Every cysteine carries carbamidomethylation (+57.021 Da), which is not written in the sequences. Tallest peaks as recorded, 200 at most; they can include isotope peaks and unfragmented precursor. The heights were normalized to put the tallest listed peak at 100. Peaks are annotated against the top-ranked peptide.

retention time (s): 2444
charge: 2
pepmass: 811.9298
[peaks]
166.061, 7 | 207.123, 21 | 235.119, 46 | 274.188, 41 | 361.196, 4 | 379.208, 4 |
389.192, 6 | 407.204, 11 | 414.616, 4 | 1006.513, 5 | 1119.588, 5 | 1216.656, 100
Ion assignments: 207.123 [int(PH-CO)] | 235.119 [int(PH)] | 274.188 [y2] | 379.208 [a4] | 389.192 [b4-H2O] | 407.204 [b4] | 1006.513 [y10] | 1119.588 [y11] | 1216.656 [y12]
Proposed sequence: ATPHPLTTTVSGADVR (90%)
PTMs: none
Elemental formula: C69H115N21O24
Theoretical neutral mass: 1621.8424 Da
Mass error: +1.6 ppm
Bonds covered: 4 of 15
Neutral mass: 1621.845 Da
Order not shown by the fragments: A1-H4, T7-D14, V15-R16

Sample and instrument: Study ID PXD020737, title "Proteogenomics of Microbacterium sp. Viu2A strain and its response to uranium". Species of origin: Microbacterium sp. Sample details: strain: Viu2A. The digestion used trypsin. Acquisition was done on Q Exactive HF.